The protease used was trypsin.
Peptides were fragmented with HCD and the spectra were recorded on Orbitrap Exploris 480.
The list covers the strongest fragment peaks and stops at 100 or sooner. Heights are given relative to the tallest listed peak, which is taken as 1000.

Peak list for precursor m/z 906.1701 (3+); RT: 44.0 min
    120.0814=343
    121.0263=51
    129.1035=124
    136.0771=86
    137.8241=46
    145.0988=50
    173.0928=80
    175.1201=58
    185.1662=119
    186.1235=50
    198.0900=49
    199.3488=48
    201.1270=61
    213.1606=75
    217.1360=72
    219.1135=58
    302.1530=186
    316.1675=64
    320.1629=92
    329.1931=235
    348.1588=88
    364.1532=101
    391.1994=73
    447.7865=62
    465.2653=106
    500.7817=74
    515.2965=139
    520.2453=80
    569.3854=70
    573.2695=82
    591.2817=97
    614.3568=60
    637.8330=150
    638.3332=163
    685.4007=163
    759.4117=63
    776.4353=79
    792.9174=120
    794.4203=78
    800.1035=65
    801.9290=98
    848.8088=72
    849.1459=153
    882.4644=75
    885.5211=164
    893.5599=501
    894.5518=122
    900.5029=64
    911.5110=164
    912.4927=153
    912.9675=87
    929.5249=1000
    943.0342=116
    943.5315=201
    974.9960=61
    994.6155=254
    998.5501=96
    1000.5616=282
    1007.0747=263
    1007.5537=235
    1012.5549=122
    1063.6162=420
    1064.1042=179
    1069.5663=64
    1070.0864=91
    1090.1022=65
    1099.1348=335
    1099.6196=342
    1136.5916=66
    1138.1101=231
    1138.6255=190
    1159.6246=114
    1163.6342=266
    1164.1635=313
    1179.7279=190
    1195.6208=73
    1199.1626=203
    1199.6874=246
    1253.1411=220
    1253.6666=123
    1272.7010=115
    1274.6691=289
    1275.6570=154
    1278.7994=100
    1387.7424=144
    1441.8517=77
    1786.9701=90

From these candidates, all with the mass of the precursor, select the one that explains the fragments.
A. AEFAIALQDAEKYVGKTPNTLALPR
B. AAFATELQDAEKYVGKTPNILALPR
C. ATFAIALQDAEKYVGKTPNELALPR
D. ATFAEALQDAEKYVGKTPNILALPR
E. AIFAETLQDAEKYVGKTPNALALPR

D: ATFAEALQDAEKYVGKTPNILALPR.

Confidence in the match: very high
Ion assignments:
mz,ion
175.1201,y1
569.3854,y5
893.5599,y8
994.6155,y9
1179.7279,y11
1278.7994,y12
1441.8517,y13
885.5211,y16++
943.0342,y17++
1007.0747,y18++
1063.6162,y19++
1099.1348,y20++
1163.6342,y21++
1199.1626,y22++
1272.7010,y23++
848.8088,y23+++
173.0928,b2
320.1629,b3
391.1994,b4
520.2453,b5
591.2817,b6
998.5501,y18-NH3++
302.1530,b3-H2O
573.2695,b6-H2O
145.0988,a2
900.5029,prec-NH3+++
348.1588,internal FAE
120.0814,Imm-F
136.0771,Imm-Y
849.1459,y23+++ isotope
943.5315,y17++ isotope
Probable co-eluting peptide: TMLRPQAITFDIQSLAPFAVSVPGR, charge 3, m/z 905.83; its peaks: y3 329.1931, y5 515.2965, y7 685.4007, y9 929.5249, y10 1000.5616, b11 1274.6691, b12 1387.7424, b16 1786.9701